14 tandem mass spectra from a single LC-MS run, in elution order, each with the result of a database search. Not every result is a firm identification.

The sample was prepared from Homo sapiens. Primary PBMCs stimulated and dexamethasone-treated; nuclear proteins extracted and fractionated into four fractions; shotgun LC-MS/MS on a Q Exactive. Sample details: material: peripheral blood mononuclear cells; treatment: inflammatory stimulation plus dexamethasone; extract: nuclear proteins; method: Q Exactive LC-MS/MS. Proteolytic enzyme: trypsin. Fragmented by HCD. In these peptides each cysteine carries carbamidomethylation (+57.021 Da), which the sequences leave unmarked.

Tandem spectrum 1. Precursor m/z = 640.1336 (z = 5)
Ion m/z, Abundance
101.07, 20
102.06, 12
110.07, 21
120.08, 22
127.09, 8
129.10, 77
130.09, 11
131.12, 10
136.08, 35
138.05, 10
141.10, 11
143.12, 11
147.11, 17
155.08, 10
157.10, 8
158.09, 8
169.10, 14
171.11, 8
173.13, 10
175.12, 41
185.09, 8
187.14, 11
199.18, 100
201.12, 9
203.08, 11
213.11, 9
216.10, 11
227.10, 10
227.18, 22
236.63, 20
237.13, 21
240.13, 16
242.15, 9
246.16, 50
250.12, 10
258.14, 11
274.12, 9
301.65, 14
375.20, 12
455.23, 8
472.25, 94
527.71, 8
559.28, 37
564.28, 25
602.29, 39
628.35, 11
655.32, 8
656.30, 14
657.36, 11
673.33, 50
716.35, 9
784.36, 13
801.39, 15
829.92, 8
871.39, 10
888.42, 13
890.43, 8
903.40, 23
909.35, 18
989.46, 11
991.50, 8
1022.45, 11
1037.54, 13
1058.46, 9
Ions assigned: 175.12 (y1 +R); 246.16 (y2 +A); 375.20 (y3 +E); 472.25 (y4 +P); 236.63 (y4++); 559.28 (y5 +S); 673.33 (y6 +N); 801.39 (y7 +Q); 888.42 (y8 +S); 989.46 (y9 +T); 227.18 (b2 +LL); 158.09 (y1-NH3); 455.23 (y4-NH3); 656.30 (y6-NH3); 784.36 (y7-NH3); 871.39 (y8-NH3); 199.18 (a2); 127.09 (internal GP-CO); 141.10 (internal PA-CO); 155.08 (internal GP); 157.10 (internal PS-CO); 169.10 (internal PA); 185.09 (internal PS); 216.10 (internal SQ); 227.10 (internal EP); 240.13 (internal EK-H2O); 258.14 (internal EK); 101.07 (imm(Q)); 102.06 (imm(E))
ID: LLDGPSTEKDLDEKKKEPAITSQNSPEAR
Est. probability: 90%
Error: +1.8 ppm
Bond coverage: 10 of 28
Taxon: Homo sapiens
Residues whose order the peaks leave open: D3-I20

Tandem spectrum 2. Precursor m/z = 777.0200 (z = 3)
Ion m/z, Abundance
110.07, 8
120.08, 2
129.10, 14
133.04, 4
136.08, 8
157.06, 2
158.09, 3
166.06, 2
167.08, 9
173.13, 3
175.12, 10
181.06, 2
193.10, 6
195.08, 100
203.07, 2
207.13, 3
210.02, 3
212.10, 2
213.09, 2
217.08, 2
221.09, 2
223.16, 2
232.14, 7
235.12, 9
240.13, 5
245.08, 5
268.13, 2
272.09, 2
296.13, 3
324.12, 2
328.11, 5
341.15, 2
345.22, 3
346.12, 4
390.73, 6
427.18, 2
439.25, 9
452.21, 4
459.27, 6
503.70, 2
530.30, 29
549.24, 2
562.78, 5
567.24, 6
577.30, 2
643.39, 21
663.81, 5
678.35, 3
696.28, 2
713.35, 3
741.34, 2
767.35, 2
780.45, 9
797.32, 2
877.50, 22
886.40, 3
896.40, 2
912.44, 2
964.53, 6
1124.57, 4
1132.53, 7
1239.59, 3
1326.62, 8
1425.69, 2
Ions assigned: 175.12 (y1 +R); 232.14 (y2 +G); 345.22 (y3 +I); 459.27 (y4 +N); 530.30 (y5 +A); 643.39 (y6 +I); 780.45 (y7 +H); 390.73 (y7++); 877.50 (y8 +P); 439.25 (y8++); 964.53 (y9 +S); 1124.57 (y10 +C); 562.78 (y10++); 1239.59 (y11 +D); 1326.62 (y12 +S); 663.81 (y12++); 1425.69 (y13 +V); 713.35 (y13++); 158.09 (y1-NH3); 328.11 (internal DET-H2O); 346.12 (internal DET); 110.07 (imm(H)); 133.04 (imm(C(cam)))
ID: (+42.01)-QMEKDETVSDCSPHIANIGR
Est. probability: 99%
Error: -4.0 ppm
Bond coverage: 13 of 19
Taxon: Homo sapiens
Residues whose order the peaks leave open: Q1-T7

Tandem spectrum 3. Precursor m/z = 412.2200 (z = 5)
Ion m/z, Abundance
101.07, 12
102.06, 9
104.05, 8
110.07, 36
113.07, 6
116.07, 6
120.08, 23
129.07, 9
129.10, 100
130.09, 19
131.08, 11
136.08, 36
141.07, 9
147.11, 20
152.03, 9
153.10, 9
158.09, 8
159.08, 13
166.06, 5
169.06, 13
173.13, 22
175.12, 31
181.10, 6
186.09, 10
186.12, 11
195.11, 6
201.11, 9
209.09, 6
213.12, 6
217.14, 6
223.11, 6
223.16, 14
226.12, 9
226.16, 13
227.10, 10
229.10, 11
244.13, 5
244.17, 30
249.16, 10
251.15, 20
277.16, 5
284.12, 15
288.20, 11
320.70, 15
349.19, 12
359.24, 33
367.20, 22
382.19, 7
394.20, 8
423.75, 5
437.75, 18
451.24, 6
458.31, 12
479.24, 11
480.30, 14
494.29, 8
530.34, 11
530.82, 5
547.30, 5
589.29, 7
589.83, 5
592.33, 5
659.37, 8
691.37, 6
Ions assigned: 147.11 (y1 +K); 244.17 (y2 +P); 530.34 (y5 +TGK); 659.37 (y6 +E); 589.83 (y10++); 159.08 (b2 +TG); 129.10 (y1-H2O); 130.09 (y1-NH3); 226.16 (y2-H2O); 141.07 (b2-H2O); 131.08 (a2); 284.12 (internal GQ(+0.98)P); 382.19 (internal MIH); 479.24 (internal PMIH); 592.33 (internal PMIHI); 102.06 (imm(E)); 104.05 (imm(M)); 110.07 (imm(H)); 136.08 (imm(Y))
ID: TGQ(+0.98)PMIHIYLDKETGKPK
Est. probability: 85%
Error: -1.3 ppm
Bond coverage: 6 of 17
Taxon: Homo sapiens
Residues whose order the peaks leave open: T1-G2, Q3-I8, Y9-K12, T14-K16

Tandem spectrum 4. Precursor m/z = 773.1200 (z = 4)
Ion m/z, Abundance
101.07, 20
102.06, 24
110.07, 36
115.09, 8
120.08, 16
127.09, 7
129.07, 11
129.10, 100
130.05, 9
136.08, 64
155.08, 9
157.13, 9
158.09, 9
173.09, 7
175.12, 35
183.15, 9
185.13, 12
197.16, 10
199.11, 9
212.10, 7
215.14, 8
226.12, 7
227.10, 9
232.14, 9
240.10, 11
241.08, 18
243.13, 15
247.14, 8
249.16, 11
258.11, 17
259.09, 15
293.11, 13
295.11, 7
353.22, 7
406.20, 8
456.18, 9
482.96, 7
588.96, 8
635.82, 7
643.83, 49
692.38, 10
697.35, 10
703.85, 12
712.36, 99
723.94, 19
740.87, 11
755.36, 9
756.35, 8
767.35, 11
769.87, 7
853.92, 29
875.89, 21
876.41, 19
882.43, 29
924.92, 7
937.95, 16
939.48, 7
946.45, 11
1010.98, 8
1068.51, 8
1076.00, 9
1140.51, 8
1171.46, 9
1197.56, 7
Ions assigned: 175.12 (y1 +R); 232.14 (y2 +G); 946.45 (y9); 643.83 (y12++ +PSR); 712.36 (y13++ +H); 769.87 (y14++ +D); 853.92 (y16++ +PA); 882.43 (y17++ +G); 1076.00 (y20++ +EEQ(+0.98)); 1140.51 (y21++ +E); 697.35 (b5); 939.48 (b7 +LE); 1068.51 (b8 +E); 1197.56 (b9 +E); 158.09 (y1-NH3); 703.85 (y13-NH3++); 937.95 (y18-H2O++); 353.22 (b3-H2O); 767.35 (b13-H2O++); 127.09 (internal GP-CO); 155.08 (internal GP); 215.14 (internal IE-CO); 226.12 (internal GPA); 241.08 (internal EE-H2O); 243.13 (internal IE); 259.09 (internal EE); 293.11 (internal EY); 406.20 (internal IEY); 456.18 (internal EYY); 101.07 (imm(Q)); 102.06 (imm(E)); 110.07 (imm(H)); 136.08 (imm(Y))
ID: KIEYYLEEEQ(+0.98)GPADHPSRLNQANSSGR
Est. probability: 90%
Competing matches: KIEYYLEEEQGPADHPSRLNQANSSGR isolated at M+1 (confidence 10%)
Either deamidation, or the instrument picked a heavier isotope.
Error: +0.7 ppm
Bond coverage: 13 of 26
Taxon: Homo sapiens
Residues whose order the peaks leave open: K1-Y5, P12-A13, P16-R18, L19-S25

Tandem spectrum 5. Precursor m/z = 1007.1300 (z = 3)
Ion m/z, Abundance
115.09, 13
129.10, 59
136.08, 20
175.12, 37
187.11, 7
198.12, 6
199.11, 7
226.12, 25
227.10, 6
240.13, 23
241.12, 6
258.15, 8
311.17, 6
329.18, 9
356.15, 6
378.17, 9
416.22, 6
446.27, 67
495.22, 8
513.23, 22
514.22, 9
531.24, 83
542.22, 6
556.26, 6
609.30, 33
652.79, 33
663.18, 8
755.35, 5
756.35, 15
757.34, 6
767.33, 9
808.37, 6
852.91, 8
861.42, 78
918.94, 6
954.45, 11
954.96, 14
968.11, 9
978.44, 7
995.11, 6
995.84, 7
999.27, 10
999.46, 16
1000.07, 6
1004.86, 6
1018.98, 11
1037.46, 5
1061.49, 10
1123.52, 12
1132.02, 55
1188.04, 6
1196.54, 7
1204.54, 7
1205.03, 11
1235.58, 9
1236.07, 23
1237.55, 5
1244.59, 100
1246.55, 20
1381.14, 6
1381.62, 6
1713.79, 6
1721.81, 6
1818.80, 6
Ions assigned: 175.12 (y1 +R); 446.27 (y4 +SAL); 808.37 (y7 +SCD); 1721.81 (y15); 861.42 (y15++); 918.94 (y16++ +D); 954.45 (y17++ +A); 1018.98 (y18++ +E); 1132.02 (y20++ +PE); 1244.59 (y22++ +PQ); 1381.14 (y25++ +ASD); 258.15 (b2 +KE); 329.18 (b3 +A); 416.22 (b4 +S); 531.24 (b5 +D); 756.35 (b7 +PQ); 852.91 (y15-NH3++); 1123.52 (y20-NH3++); 1235.58 (y22-H2O++); 1236.07 (y22-NH3++); 240.13 (b2-H2O); 241.12 (b2-NH3); 311.17 (b3-H2O); 513.23 (b5-H2O); 514.22 (b5-NH3); 198.12 (internal PQ-CO); 199.11 (internal PE-CO); 226.12 (internal PQ); 227.10 (internal PE); 356.15 (internal PEE); 954.96 (y17++ isotope)
ID: KEASDPQPEEADGGLKSWRESCDSALR isolated at M+1
Est. probability: 85%
Competing matches: KEASDPQ(+0.98)PEEADGGLKSWRESCDSALR (confidence 5%)
Either deamidation, or the instrument picked a heavier isotope.
Bond coverage: 12 of 26
Taxon: Homo sapiens
Residues whose order the peaks leave open: K1-E2, P6-Q7, P8-E9, G13-E20, S21-D23, S24-L26

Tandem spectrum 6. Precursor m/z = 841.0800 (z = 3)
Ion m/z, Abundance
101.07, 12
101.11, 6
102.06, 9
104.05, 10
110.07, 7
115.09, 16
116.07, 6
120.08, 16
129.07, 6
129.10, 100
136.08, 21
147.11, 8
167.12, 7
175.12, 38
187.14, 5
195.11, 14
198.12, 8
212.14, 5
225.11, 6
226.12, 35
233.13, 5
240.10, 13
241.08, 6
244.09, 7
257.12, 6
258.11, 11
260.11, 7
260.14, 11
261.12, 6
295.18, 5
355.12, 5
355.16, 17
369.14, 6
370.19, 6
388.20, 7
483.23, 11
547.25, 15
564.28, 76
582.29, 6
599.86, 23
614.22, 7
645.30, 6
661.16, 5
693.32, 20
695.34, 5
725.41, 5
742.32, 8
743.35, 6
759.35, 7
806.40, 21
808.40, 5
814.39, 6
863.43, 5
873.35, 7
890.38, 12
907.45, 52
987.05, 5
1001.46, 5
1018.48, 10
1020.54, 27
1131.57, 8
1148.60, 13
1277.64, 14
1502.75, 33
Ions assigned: 175.12 (y1 +R); 564.28 (y4 +PYE); 693.32 (y5 +E); 806.40 (y6 +L); 907.45 (y7 +T); 1020.54 (y8 +L); 1148.60 (y9 +Q); 1277.64 (y10 +E); 1502.75 (y12 +PQ); 260.14 (b2 +KM); 388.20 (b3 +Q); 645.30 (b5 +QE); 759.35 (b6 +N); 890.38 (b7 +M); 1018.48 (b8 +K); 547.25 (y4-NH3); 1131.57 (y9-NH3); 370.19 (b3-H2O); 742.32 (b6-NH3); 873.35 (b7-NH3); 1001.46 (b8-NH3); 101.11 (a1); 198.12 (internal PQ-CO); 226.12 (internal PQ); 233.13 (internal PY-CO); 240.10 (internal QE-H2O); 244.09 (internal EN); 257.12 (internal QQ); 258.11 (internal QE); 260.11 (internal MQ); 261.12 (internal PY); 355.16 (internal PQE); 101.07 (imm(Q)); 102.06 (imm(E)); 104.05 (imm(M)); 136.08 (imm(Y))
ID: KMQQENMKPQEQLTLEPYER isolated at M+1
Est. probability: 90%
Bond coverage: 14 of 19
Taxon: Homo sapiens
Residues whose order the peaks leave open: K1-M2, Q4-E5, P9-Q10, P17-E19

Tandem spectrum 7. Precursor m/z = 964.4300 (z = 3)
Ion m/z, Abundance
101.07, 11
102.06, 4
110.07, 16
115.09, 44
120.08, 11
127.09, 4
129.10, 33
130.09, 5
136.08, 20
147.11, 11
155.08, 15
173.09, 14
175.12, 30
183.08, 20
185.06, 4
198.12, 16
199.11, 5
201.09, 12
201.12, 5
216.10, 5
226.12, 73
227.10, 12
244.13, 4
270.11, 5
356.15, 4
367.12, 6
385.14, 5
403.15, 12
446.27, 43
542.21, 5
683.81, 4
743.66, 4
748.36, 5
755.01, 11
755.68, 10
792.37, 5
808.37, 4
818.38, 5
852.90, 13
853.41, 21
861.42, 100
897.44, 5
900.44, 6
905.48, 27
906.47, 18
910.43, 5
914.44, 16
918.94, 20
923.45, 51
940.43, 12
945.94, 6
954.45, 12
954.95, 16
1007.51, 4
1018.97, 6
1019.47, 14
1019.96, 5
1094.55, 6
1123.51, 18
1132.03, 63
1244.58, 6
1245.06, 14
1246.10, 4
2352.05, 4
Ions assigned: 175.12 (y1 +R); 446.27 (y4 +SAL); 683.81 (y11++); 861.42 (y15++); 918.94 (y16++ +D); 954.45 (y17++ +A); 1018.97 (y18++ +E); 1132.03 (y20++ +PE); 1245.06 (y22++ +PQ(+0.98)); 201.09 (b2 +EA); 403.15 (b4 +SD); 852.90 (y15-NH3++); 910.43 (y16-NH3++); 945.94 (y17-NH3++); 1123.51 (y20-NH3++); 183.08 (b2-H2O); 270.11 (b3-H2O); 385.14 (b4-H2O); 102.06 (a1); 173.09 (a2); 199.11 (internal PQ(+0.98)-CO); 227.10 (internal PQ(+0.98)); 356.15 (internal Q(+0.98)PE); 542.21 (internal PEEAD); 853.41 (y15-NH3++ isotope); 954.95 (y17++ isotope)
ID: EASDPQ(+0.98)PEEADGGLKSWRESCDSALR
Est. probability: 85%
Competing matches: EASDPQPEEADGGLKSWRESCDSALR isolated at M+1 (confidence 5%)
Either deamidation, or the instrument picked a heavier isotope.
Error: +0.2 ppm
Bond coverage: 10 of 25
Taxon: Homo sapiens
Residues whose order the peaks leave open: E1-A2, S3-D4, P5-Q6, P7-E8, G12-K15, S16-D22, S23-L25

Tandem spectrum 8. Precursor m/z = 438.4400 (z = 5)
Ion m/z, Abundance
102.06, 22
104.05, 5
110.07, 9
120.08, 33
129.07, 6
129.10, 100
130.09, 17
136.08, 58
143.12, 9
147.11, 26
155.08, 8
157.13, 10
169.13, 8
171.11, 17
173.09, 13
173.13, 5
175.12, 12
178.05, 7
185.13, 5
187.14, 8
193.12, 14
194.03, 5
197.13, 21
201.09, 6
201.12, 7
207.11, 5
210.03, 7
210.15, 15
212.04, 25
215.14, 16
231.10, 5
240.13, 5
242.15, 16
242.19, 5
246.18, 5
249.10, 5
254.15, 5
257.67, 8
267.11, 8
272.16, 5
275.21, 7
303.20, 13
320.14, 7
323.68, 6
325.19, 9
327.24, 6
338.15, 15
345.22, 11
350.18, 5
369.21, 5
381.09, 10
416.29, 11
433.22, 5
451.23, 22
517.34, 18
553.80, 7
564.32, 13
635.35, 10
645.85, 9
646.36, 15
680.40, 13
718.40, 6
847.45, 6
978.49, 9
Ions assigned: 147.11 (y1 +K); 275.21 (y2 +K); 718.40 (y6); 847.45 (y7 +E); 978.49 (y8 +M); 553.80 (y9++ +K); 645.85 (y11++ +AL); 171.11 (b2 +LG); 242.15 (b3 +A); 129.10 (y1-H2O); 130.09 (y1-NH3); 257.67 (y4-H2O++); 143.12 (a2); 102.06 (imm(E)); 104.05 (imm(M))
ID: LGALTAEEIALKMEADEKKK
Est. probability: 90%
Error: -8.4 ppm
Bond coverage: 9 of 19
Taxon: Homo sapiens
Residues whose order the peaks leave open: L1-G2, L4-I9, A10-L11, A15-K18

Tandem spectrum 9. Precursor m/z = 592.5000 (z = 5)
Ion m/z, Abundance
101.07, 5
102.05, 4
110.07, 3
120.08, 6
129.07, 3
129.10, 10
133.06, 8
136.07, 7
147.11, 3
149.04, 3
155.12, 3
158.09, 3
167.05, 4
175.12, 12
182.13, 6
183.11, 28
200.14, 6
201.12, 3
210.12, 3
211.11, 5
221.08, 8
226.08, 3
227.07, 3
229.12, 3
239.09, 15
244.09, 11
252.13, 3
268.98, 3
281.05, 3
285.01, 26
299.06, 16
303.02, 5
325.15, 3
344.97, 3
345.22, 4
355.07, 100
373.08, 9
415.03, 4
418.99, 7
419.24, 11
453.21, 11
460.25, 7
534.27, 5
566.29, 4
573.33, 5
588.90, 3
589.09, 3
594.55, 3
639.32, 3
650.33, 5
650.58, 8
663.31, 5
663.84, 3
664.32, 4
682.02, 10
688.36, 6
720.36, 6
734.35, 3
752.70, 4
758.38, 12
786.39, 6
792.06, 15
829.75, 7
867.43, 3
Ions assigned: 175.12 (y1 +R); 419.24 (y3 +IM); 210.12 (y3++); 534.27 (y4 +D); 663.31 (y5 +E); 734.35 (y6 +A); 639.32 (y16+++); 682.02 (y17+++ +K); 720.36 (y18+++ +D); 758.38 (y19+++ +N); 792.06 (y20+++ +T); 829.75 (y21+++ +L); 158.09 (y1-NH3); 211.11 (b2-NH3); 325.15 (b3-H2O); 453.21 (b4-H2O); 566.29 (b5-H2O); 101.07 (a1); 200.14 (a2); 102.05 (imm(E))
ID: QVDQLTNDKARVEVERDNLAEDIMR isolated at M+1
Est. probability: 60%
Competing matches: QVDQLTNDKARVEVERDN(+0.98)LAEDIMR (confidence 15%); QVDQLTN(+0.98)DKARVEVERDNLAEDIMR (confidence 15%)
Taxon: Homo sapiens

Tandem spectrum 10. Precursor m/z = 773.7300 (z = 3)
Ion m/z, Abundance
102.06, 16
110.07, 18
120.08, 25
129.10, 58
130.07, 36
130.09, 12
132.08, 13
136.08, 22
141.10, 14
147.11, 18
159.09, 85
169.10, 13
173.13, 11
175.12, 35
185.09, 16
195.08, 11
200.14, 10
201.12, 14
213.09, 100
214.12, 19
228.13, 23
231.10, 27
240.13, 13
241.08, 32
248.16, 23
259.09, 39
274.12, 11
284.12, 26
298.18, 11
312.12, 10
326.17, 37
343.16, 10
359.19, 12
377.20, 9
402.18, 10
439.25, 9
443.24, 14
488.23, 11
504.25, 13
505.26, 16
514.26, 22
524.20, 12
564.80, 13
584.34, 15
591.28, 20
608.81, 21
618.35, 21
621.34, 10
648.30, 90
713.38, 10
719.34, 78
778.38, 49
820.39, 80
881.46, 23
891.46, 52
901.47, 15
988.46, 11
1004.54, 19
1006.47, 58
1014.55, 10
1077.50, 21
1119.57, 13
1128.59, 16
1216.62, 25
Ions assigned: 175.12 (y1 +R); 504.25 (y4 +NNT); 591.28 (y5 +S); 648.30 (y6 +G); 719.34 (y7 +A); 820.39 (y8 +T); 1006.47 (y9 +W); 1077.50 (y10 +A); 214.12 (b2 +VN); 343.16 (b3 +E); 584.34 (b5 +KI); 713.38 (b6 +E); 901.47 (b8 +TS); 1014.55 (b9 +I); 1128.59 (b10 +N); 564.80 (b10++); 621.34 (b11++ +L); 988.46 (y9-H2O); 102.06 (imm(E)); 159.09 (imm(W)); 505.26 (y4 isotope)
ID: VNEKIETSINLAWTAGSNNTR isolated at M+1
Est. probability: 90%
Bond coverage: 15 of 20
Taxon: Homo sapiens
Residues whose order the peaks leave open: V1-N2, K4-I5, T7-S8, N18-T20

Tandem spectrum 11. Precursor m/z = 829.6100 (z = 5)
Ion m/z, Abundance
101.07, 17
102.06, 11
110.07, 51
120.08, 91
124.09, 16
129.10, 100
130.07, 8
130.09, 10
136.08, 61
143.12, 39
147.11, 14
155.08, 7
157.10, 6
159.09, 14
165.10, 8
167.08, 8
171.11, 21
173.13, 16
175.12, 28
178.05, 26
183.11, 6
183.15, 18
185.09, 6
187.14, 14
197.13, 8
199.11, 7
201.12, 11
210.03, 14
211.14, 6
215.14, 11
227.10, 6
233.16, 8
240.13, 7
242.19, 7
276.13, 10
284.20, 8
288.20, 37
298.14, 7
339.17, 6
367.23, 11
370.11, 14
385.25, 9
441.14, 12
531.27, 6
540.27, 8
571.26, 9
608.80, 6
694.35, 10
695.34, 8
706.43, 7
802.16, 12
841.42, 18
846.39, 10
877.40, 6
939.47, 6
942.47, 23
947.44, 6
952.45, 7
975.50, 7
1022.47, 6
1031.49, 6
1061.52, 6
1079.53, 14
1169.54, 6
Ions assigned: 175.12 (y1 +R); 288.20 (y2 +L); 694.35 (y5 +YNE); 841.42 (y6 +F); 942.47 (y7 +T); 1079.53 (y8 +H); 540.27 (y8++); 608.80 (y9++ +H); 1031.49 (y15++); 171.11 (b2 +GI); 284.20 (b3 +L); 385.25 (b4 +T); 339.17 (y5-NH3++); 1061.52 (y8-H2O); 1022.47 (y15-H2O++); 367.23 (b4-H2O); 143.12 (a2); 187.14 (internal LT-CO); 197.13 (internal LT-H2O); 215.14 (internal LT); 242.19 (internal LK); 102.06 (imm(E)); 110.07 (imm(H)); 120.08 (imm(F)); 136.08 (imm(Y)); 159.09 (imm(W))
ID: GILTLKYPMEHGIITNWDDMEK(+43.01)IWHHTFYNELR
Est. probability: 60%
Competing matches: GILTLK(+43.01)YPMEHGIITNWDDMEKIWHHTFYNELR (confidence 30%)
The site of the modification is ambiguous.

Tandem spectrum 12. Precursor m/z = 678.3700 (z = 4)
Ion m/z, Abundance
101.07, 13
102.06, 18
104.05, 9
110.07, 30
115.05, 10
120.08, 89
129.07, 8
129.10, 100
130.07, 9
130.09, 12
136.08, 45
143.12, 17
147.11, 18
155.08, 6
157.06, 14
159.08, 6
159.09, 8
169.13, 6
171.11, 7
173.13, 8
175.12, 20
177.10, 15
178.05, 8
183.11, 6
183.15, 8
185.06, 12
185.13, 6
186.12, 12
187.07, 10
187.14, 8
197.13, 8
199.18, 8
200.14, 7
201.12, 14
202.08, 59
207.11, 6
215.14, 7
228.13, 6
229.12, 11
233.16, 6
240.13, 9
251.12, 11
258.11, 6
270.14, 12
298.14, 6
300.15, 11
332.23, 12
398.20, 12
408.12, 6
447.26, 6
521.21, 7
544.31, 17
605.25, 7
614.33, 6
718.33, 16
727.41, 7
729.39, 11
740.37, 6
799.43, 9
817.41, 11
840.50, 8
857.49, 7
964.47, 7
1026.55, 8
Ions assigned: 147.11 (y1 +K); 332.23 (y3 +GK); 447.26 (y4 +D); 544.31 (y5 +P); 729.39 (y7 +AN); 857.49 (y8 +K); 202.08 (b2 +SN); 614.33 (b6); 727.41 (b7 +L); 1026.55 (b19++); 129.10 (y1-H2O); 130.09 (y1-NH3); 185.06 (b2-NH3); 298.14 (b3-NH3); 300.15 (internal IDA); 398.20 (internal PDGK); 101.07 (imm(Q)); 102.06 (imm(E))
ID: SNIDALLSRLEQIAAEQKANPDGKK isolated at M+1
Est. probability: 90%
Bond coverage: 10 of 24
Taxon: Homo sapiens
Residues whose order the peaks leave open: S1-N2, I3-L6, S8-Q17, G23-K24

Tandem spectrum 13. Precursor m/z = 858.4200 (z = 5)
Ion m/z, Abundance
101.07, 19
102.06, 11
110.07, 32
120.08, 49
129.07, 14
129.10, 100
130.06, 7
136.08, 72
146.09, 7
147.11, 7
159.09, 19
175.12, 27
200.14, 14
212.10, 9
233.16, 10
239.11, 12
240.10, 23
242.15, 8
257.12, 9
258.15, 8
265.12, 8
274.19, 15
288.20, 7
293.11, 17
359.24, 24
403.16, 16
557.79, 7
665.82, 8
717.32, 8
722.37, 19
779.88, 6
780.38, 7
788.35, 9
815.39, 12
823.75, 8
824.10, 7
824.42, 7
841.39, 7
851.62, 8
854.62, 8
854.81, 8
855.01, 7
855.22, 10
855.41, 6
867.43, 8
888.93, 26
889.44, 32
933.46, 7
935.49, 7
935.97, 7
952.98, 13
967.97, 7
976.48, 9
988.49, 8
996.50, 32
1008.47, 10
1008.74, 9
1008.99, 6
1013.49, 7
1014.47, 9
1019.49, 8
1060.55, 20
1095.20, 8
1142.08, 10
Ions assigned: 175.12 (y1 +R); 288.20 (y2 +L); 359.24 (y3 +A); 557.79 (y10++); 665.82 (y12++ +SE); 722.37 (y13++ +L); 779.88 (y14++ +D); 815.39 (y15++ +A); 888.93 (y16++ +F); 952.98 (y17++ +K); 996.50 (y18++ +S); 1060.55 (y19++ +K); 1142.08 (y20++ +Y); 823.75 (y21+++ +W); 933.46 (y24+++ +AEE); 976.48 (y25+++ +E); 257.12 (b2 +QQ); 239.11 (b2-H2O); 240.10 (b2-NH3); 403.16 (b3-NH3); 717.32 (b6-H2O); 788.35 (b7-H2O); 988.49 (b9-NH3); 101.07 (a1); 854.62 (parent-H2O^5); 854.81 (parent-NH3^5); 200.14 (internal AK); 242.15 (internal LQ); 258.15 (internal SVA); 265.12 (internal YE-CO); 293.11 (internal YE); 102.06 (imm(E)); 120.08 (imm(F)); 136.08 (imm(Y)); 159.09 (imm(W)); 780.38 (y14++ isotope); 855.01 (parent-NH3^5 isotope); 855.22 (parent-NH3^5 2nd isotope); 855.41 (parent-NH3^5 3rd isotope); 889.44 (y16++ isotope)
ID: QQYESVAAKNLQEAEEWYKSKFADLSEAANRNNDALR isolated at M+1
Est. probability: 85%
Bond coverage: 17 of 36
Taxon: Homo sapiens
Residues whose order the peaks leave open: Y3-Q12, A14-E16, S26-E27, A28-D34

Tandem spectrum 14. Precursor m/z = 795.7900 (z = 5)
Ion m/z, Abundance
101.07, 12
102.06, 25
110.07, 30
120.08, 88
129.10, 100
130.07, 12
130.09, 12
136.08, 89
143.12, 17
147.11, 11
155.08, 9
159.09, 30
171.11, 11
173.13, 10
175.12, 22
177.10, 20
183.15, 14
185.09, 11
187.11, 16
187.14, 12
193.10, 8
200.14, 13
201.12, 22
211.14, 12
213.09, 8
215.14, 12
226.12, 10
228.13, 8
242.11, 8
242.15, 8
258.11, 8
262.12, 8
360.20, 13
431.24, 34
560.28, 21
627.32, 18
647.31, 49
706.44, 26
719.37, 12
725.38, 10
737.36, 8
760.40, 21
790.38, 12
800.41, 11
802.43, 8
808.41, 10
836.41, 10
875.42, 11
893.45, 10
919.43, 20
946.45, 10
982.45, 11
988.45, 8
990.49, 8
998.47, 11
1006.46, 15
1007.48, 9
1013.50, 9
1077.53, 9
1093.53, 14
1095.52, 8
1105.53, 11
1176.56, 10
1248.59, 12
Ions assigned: 175.12 (y1 +R); 360.20 (y3 +AN); 431.24 (y4 +A); 560.28 (y5 +E); 647.31 (y6 +S); 760.40 (y7 +L); 875.42 (y8 +D); 946.45 (y9 +A); 1093.53 (y10 +F); 800.41 (y14++); 893.45 (y15++ +W); 990.49 (y26+++); 627.32 (b5); 790.38 (b6 +Y); 919.43 (b7 +E); 1006.46 (b8 +S); 1105.53 (b9 +V); 1176.56 (b10 +A); 1095.52 (b19++); 1013.50 (y17-H2O++); 177.10 (b3-H2O++); 988.45 (b8-H2O); 737.36 (b13-NH3++); 187.11 (a2); 1077.53 (a9); 143.12 (internal VA-CO); 171.11 (internal VA); 173.13 (internal LS-CO); 200.14 (internal AK); 201.12 (internal LS); 242.15 (internal LQ); 258.11 (internal QE); 101.07 (imm(Q)); 102.06 (imm(E)); 120.08 (imm(F)); 136.08 (imm(Y)); 159.09 (imm(W))
ID: DVRQQYESVAAKN(+0.98)LQEAEEWYKSKFADLSEAANR
Est. probability: 65%
Competing matches: DVRQQYESVAAKNLQ(+0.98)EAEEWYKSKFADLSEAANR (confidence 35%)
The site of the modification is ambiguous.
Taxon: Homo sapiens